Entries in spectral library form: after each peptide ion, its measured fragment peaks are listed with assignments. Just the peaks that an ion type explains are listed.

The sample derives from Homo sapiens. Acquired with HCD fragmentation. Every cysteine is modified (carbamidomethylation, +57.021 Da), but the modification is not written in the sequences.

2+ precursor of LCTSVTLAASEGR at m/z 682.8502
mass=175.120;height=0.058 (y1)
mass=232.142;height=0.128 (y2)
mass=274.124;height=0.093 (b2)
mass=357.162;height=0.037 (b3-H2O)
mass=361.188;height=0.015 (y3)
mass=375.172;height=0.043 (b3)
mass=444.192;height=0.064 (b4-H2O)
mass=448.219;height=0.146 (y4)
mass=462.205;height=0.041 (b4)
mass=519.256;height=0.273 (y5)
mass=543.263;height=0.056 (b5-H2O)
mass=590.294;height=0.580 (y6)
mass=703.378;height=0.371 (y7)
mass=804.426;height=1.000 (y8)
mass=846.450;height=0.031 (b8)
mass=903.495;height=0.391 (y9)
mass=990.530;height=0.290 (y10)
mass=1091.581;height=0.120 (y11)
Reliability: 0.99

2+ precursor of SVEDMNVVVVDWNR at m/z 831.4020
mass=159.113;height=0.328 (a2)
mass=175.120;height=0.178 (y1)
mass=187.108;height=0.208 (b2)
mass=246.090;height=0.138 (internal MN)
mass=298.213;height=0.091 (internal VVV)
mass=431.177;height=0.131 (b4)
mass=475.244;height=0.296 (y3)
mass=590.269;height=0.296 (y4)
mass=607.318;height=0.116 (y10-H2O++)
mass=676.258;height=0.048 (b6)
mass=689.340;height=0.292 (y5)
mass=757.323;height=0.134 (b7-H2O)
mass=775.325;height=0.175 (b7)
mass=788.406;height=0.512 (y6)
mass=887.473;height=1.000 (y7)
mass=986.538;height=0.244 (y8)
mass=1100.583;height=0.346 (y9)
mass=1231.618;height=0.126 (y10)
mass=1346.658;height=0.141 (y11)
mass=1475.687;height=0.092 (y12)
mass=1476.693;height=0.106 (y12 iso1)
Reliability: 0.99